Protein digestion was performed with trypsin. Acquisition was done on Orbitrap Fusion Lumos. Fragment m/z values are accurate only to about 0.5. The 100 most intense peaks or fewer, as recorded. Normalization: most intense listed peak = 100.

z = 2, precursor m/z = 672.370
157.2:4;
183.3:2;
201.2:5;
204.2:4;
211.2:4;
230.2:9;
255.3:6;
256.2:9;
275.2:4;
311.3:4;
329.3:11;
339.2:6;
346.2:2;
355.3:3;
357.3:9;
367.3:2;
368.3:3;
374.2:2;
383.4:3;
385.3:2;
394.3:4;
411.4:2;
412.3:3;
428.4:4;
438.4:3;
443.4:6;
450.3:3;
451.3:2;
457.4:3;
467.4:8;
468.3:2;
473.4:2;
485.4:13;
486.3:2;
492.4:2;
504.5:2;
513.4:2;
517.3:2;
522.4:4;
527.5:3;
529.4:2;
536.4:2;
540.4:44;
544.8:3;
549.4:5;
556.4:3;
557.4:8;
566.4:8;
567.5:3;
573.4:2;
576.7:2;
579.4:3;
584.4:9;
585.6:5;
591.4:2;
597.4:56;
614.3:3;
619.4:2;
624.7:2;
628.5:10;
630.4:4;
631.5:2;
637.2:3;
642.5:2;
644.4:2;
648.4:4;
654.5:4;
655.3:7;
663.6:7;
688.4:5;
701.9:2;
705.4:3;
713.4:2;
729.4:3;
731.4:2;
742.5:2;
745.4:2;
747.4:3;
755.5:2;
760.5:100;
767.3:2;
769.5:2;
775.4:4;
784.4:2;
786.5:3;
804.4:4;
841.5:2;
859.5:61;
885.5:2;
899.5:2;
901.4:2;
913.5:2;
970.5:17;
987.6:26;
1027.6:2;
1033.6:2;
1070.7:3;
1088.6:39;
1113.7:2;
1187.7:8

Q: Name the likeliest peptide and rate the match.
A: GVVTQVYGPPAAGK
Certainty: 0.99

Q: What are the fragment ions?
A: 157.2 is b2, 204.2 is y2, 256.2 is b3, 275.2 is y3, 329.3 is a4 or y4-NH3, 339.2 is b4-H2O, 346.2 is y4, 357.3 is b4, 443.4 is y5, 457.4 is a5, 467.4 is b5-H2O, 485.4 is b5, 486.3 is b5 13C, 522.4 is y6-H2O, 540.4 is y6, 556.4 is a6, 566.4 is b6-H2O, 579.4 is y7-H2O, 584.4 is b6, 585.6 is b6 13C, 597.4 is y7, 729.4 is b7-H2O, 742.5 is y8-H2O, 747.4 is b7, 760.5 is y8, 786.5 is b8-H2O, 804.4 is b8, 859.5 is y9, 970.5 is y10-NH3, 987.6 is y10, 1070.7 is y11-H2O, 1088.6 is y11, 1187.7 is y12

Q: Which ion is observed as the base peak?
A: The peak at m/z 760.5 is y8: the last 8 residues (YGPPAAGK), charge 1+.